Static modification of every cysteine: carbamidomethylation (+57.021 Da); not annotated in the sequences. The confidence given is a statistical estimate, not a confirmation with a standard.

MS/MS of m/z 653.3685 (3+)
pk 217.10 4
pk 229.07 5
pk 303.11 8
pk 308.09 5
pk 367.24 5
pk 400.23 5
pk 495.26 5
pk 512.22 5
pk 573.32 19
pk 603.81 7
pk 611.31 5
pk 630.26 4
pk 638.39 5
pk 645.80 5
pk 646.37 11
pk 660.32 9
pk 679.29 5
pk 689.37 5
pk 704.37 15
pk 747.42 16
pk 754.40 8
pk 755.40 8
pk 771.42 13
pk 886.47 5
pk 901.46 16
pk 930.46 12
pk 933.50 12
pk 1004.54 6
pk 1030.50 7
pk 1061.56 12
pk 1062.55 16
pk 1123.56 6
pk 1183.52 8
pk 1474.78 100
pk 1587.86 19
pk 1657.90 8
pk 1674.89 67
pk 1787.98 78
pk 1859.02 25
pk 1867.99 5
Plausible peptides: {"VALSIPRPPPPEMPESLK": 0.99}
Elemental formula: C89H148N22O25S
Calculated mass: 1957.0707 Da
Matched intensity: 60%
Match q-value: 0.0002
Order not fixed by the main ion series: P11-E12, P14-K18
Peak annotations: y5 573.32, y6 704.37, y8 930.46, y11(2+) 611.31, y12(2+) 689.37, y13 1474.78, y14 1587.86, y15 1674.89, y16 1787.98, y17 1859.02

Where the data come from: The enzyme used for digestion was trypsin. Measured on timsTOF Pro.